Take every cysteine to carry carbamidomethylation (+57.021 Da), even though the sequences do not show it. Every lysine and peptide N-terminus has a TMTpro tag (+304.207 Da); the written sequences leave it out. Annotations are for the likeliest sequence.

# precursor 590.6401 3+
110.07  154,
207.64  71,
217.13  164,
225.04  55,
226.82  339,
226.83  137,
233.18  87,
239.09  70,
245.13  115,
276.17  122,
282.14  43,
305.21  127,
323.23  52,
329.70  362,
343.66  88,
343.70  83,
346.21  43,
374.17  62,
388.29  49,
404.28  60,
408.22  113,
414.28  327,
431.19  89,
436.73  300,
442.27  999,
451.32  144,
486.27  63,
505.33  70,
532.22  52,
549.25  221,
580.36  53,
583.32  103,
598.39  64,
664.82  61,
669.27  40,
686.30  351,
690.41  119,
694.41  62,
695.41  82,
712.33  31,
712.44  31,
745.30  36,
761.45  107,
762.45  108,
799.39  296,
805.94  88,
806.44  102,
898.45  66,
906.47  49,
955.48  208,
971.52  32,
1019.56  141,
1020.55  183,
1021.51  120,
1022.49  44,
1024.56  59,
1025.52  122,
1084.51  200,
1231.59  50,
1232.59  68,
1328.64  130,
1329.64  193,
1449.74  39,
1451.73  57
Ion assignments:
  110.07 immonium H
  217.13 internal PF-CO
  245.13 internal PF
  305.21 intact tag
  343.66 y5++
  343.70 b3++
  374.17 internal PFE
  408.22 b4++
  414.28 a1+
  431.19 internal PFEG
  436.73 b5++
  442.27 b1+
  486.27 b6++
  532.22 y4-NH3+
  549.25 y4+
  664.82 y11++
  669.27 y5-NH3+
  686.30 y5+
  799.39 y6+
  898.45 y7+
  955.48 y8+
  971.52 b6+
  1084.51 y9+
  1231.59 y10+
  1232.59 y10+ isotope
  1328.64 y11+
  1329.64 y11+ isotope
  1449.74 b10-NH3+
Interpretation: HPFEGVLHNMER
How sure: confident
PTMs: only the fixed ones
Chemical formula: C72[13C]7H121N21[15N]2O21S
Calculated monoisotopic mass: 1768.9004 Da
Error: -1.1 ppm
Intensity explained: 58%
Cleavages seen: 8 of 11
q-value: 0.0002
Measured neutral mass: 1768.898 Da

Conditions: The proteins had been digested by trypsin. Spectrometer: Orbitrap Fusion Lumos.